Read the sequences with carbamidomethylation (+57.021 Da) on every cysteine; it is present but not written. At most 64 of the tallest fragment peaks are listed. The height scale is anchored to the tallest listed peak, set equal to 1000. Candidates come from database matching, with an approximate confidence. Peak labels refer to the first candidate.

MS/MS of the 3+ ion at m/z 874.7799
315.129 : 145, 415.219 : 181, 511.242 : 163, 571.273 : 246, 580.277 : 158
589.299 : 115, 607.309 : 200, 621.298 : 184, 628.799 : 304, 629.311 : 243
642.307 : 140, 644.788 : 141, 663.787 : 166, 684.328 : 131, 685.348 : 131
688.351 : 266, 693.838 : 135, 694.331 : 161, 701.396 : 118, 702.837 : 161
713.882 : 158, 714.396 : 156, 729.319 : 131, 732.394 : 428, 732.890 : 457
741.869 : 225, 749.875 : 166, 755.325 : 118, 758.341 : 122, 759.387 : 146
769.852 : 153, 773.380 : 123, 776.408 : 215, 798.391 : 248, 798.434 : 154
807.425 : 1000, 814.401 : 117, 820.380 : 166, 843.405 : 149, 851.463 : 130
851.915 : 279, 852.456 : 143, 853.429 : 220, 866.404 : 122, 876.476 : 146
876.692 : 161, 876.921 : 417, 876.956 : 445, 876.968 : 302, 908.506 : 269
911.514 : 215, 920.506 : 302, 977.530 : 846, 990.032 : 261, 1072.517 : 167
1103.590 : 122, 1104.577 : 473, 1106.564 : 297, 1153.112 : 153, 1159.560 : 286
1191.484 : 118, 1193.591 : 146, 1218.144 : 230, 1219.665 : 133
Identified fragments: 607.309 y5, 807.425 y7 +SI, 920.506 y8 +I, 977.530 y9 +G, 1106.564 y10 +E, 1219.665 y11 +L, 732.394 y13(2+) +PF, 990.032 y18(2+), 315.129 b3 +ANE, 1072.517 b10, 1159.560 b11 +S, 580.277 b11(2+), 628.799 b12(2+) +P, 851.915 b16(2+), 589.299 y5-H2O, 511.242 b5-H2O, 853.429 b8-H2O, 571.273 b11-H2O(2+), 693.838 b13-NH3(2+), 749.875 b14-H2O(2+), 814.401 b15-H2O(2+), 843.405 b16-NH3(2+), 732.890 y13(2+) iso1
Best hit: ANETLDKVSNSPFLEGISITEMVK
Estimated confidence: 90%
Molecular formula: C114H188N28O40S; Share of listed intensity explained: 46%; Neutral mass: 2621.318 Da; Residues the ladder does not order: A1-E3, T4-D6, K7-N10, S18-I19, T20-K24

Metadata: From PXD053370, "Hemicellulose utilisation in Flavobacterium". Material from Flavobacterium sp. F52 was analysed. Conditions of this sample: strain: DSM2064 (UW101); material: whole cells; medium: minimal A medium with glucose. Cleaved with trypsin. The experiment used Orbitrap Fusion as its mass spectrometer.